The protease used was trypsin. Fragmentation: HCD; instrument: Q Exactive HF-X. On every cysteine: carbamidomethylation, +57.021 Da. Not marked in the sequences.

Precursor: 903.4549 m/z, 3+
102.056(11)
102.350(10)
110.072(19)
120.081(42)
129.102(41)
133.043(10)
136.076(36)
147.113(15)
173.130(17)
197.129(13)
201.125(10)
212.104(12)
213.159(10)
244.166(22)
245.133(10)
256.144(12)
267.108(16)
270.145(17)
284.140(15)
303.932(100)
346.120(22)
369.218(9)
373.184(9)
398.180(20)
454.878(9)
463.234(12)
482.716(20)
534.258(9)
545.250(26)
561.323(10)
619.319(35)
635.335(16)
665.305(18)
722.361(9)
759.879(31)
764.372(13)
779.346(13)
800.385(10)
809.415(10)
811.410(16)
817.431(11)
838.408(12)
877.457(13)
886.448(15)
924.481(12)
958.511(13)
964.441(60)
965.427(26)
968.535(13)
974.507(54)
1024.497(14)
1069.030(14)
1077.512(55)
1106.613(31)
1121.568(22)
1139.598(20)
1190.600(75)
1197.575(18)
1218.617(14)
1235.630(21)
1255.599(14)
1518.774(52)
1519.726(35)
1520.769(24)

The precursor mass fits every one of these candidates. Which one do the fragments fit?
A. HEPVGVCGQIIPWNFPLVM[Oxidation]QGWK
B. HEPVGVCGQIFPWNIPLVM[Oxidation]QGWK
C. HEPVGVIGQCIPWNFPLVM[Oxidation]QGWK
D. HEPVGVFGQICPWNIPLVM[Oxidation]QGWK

Which one? A, HEPVGVCGQIIPWNFPLVM[Oxidation]QGWK. How many b and y ions does each candidate match? 17 for A, 12 for B, 14 for C and 8 for D.

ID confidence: almost certain
Annotation: 1190.600 = b11+; 964.441 = b9+; 1077.512 = b10+; 974.507 = y8+; 1518.774 = y12+; 120.081 = immonium F; 129.102 = y1-H2O+; 619.319 = b6+; 759.879 = y12++; 545.250 = internal PWNF; 1121.568 = y9+; 346.120 = internal CGQ; 1235.630 = y10+; 398.180 = internal PWN; 482.716 = b9++; 110.072 = immonium H; 665.305 = y5+; 635.335 = b12-H2O++; 267.108 = b2+; 284.140 = internal PW; 147.113 = y1+; 1218.617 = y10-NH3+; 197.129 = internal PV; 877.457 = y7+; 764.372 = y6+; 779.346 = b7+; 463.234 = b4+; 256.144 = internal PW-CO; 102.056 = immonium E; 133.043 = immonium C(cam); 213.159 = internal LV; 373.184 = y3-NH3+